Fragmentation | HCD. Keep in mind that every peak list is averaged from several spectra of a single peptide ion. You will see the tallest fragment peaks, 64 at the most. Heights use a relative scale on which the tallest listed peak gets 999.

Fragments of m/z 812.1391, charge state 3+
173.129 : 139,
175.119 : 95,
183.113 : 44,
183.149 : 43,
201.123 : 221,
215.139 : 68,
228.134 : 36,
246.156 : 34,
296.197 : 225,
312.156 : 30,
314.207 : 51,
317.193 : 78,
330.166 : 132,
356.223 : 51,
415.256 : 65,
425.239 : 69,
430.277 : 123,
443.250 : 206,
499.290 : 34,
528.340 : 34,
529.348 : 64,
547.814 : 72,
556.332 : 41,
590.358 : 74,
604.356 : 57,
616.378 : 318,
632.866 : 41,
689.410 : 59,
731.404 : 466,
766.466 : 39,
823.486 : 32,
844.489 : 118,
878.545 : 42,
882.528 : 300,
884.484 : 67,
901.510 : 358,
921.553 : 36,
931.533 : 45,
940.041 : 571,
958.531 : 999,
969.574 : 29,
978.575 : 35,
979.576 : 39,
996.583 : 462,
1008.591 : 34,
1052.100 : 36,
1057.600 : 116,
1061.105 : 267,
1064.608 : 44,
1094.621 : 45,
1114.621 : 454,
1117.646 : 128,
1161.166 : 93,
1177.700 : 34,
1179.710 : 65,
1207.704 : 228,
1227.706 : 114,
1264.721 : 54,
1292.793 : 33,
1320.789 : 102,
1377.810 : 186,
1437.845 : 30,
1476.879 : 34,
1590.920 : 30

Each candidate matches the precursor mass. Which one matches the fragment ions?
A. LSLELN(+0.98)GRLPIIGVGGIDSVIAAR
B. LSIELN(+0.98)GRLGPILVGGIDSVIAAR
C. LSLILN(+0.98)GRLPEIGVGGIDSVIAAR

A.

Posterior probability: 99%
Fragment matches:
ion	m/z
a2	173.129
y1	175.119
b2-H2O	183.113
b2	201.123
int. GGI	228.134
y2	246.156
b3-H2O	296.197
int. SLE-H2O	312.156
b3	314.207
y3	317.193
int. SLE	330.166
int. LEL	356.223
a4	415.256
b4-H2O	425.239
y4	430.277
b4	443.250
b9(2+)	499.290
a5	528.340
y5	529.348
b10(2+)	547.814
b5	556.332
b11(2+)	604.356
y6	616.378
b13(2+)	689.410
y7	731.404
y8	844.489
y18(2+)	882.528
b8	884.484
y9	901.510
y19-NH3(2+)	931.533
y19(2+)	940.041
y10	958.531
y20(2+)	996.583
y21-H2O(2+)	1052.100
y11	1057.600
y21(2+)	1061.105
b10	1094.621
y12	1114.621
y22(2+)	1117.646
y23(2+)	1161.166
a11	1179.710
b11	1207.704
y13	1227.706
a12	1292.793
b12	1320.789
b13	1377.810
y15	1437.845
b14	1476.879
b16	1590.920